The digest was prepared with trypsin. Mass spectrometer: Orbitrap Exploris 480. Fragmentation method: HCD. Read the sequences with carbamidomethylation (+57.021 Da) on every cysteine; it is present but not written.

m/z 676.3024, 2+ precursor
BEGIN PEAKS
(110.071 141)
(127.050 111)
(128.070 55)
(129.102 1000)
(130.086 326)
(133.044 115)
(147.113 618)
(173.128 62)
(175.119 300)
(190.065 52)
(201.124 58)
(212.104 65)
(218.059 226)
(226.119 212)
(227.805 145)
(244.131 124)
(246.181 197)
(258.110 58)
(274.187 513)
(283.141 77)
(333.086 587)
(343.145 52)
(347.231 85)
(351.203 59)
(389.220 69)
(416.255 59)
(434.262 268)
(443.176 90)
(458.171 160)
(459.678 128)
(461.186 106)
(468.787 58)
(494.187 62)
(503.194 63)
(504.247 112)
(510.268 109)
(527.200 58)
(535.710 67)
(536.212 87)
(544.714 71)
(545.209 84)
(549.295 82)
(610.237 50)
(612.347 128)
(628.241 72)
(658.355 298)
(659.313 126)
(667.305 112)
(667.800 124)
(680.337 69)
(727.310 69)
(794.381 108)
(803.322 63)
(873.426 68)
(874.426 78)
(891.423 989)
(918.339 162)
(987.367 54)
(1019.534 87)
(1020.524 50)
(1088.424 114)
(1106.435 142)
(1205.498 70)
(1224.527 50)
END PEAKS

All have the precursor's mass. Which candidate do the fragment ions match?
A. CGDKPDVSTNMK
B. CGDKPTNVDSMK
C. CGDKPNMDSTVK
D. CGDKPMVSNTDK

C, CGDKPNMDSTVK. b and y ion matches: 9 for A, 9 for B, 19 for C and 9 for D.

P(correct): 99%
Labelled peaks:
mz,ion
129.102,y1-18
130.086,y1-17
133.044,a1
147.113,y1
173.128,int. TV-28
190.065,a2
201.124,int. TV
212.104,int. PN
218.059,b2
244.131,int. DK
246.181,y2
333.086,b3
343.145,int. PNM
347.231,y3
416.255,y4-18
434.262,y4
443.176,b4-18
458.171,int. PNMD
459.678,b8(2+)
461.186,b4
494.187,b9-18(2+)
503.194,b9(2+)
510.268,y9(2+)
544.714,b10-18(2+)
545.209,b10-17(2+)
549.295,y5
667.305,parent-18(2+)
667.800,parent-17(2+)
680.337,y6
794.381,y7
803.322,b7
873.426,y8-18
891.423,y8
918.339,b8
987.367,b9-18
1019.534,y9
1088.424,b10-18
1106.435,b10
1205.498,b11